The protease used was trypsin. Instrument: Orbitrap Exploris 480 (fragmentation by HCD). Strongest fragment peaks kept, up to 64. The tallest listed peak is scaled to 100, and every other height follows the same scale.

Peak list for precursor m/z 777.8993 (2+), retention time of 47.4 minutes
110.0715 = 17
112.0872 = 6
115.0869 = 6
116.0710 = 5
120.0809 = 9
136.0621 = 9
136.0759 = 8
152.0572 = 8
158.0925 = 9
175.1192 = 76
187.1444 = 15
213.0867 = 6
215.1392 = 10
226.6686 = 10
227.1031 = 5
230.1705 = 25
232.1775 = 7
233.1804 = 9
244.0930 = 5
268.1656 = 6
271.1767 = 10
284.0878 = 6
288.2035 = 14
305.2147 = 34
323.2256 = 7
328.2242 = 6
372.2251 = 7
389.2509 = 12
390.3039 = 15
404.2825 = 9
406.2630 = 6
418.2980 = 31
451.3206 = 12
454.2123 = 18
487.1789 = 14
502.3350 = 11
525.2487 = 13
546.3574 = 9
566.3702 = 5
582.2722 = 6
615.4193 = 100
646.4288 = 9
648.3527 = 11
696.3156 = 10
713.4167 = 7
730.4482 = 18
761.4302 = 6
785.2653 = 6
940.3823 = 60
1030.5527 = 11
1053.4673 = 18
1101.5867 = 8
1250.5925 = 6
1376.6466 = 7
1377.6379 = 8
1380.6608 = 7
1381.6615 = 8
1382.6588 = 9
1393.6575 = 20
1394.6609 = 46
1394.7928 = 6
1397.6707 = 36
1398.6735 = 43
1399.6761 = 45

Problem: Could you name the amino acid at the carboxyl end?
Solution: Arginine, i.e. R.

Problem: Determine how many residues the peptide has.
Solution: It has 11 residues.

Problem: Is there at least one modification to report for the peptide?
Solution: Reportable modification: yes; a TMTpro tag on the N-terminus and methylthio (MMTS) blocking on C1.

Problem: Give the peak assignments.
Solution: 615.4193 y5, 175.1192 y1, 940.3823 b6, 305.2147 whole tag, 454.2123 b1, 730.4482 y6, 1053.4673 b7, 187.1444 int(IT-CO), 288.2035 y2, 525.2487 b2, 389.2509 y3, 1030.5527 y9, 502.3350 y4, 696.3156 b4, 215.1392 int(IT), 271.1767 y2-NH3, 158.0925 y1-NH3, 1101.5867 y10, 372.2251 y3-NH3, 713.4167 y6-NH3, 582.2722 b3, 112.0872 Imm-R-NH3, 328.2242 int(IIT), 244.0930 int(NE)

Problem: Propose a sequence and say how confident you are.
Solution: (tmtpro)-C(mmts)AGNEDIITLR - secure, 99%

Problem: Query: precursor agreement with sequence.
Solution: Error in ppm: -1.7 (calculated m/z 777.9006).

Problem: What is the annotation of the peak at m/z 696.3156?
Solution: For m/z 696.3156, the assignment is b4: the first 4 residues (CAGN), charge 1+.

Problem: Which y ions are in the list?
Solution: y1, y2, y3, y4, y5, y6, y9 and y10.

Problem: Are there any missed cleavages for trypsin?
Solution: Zero missed sites.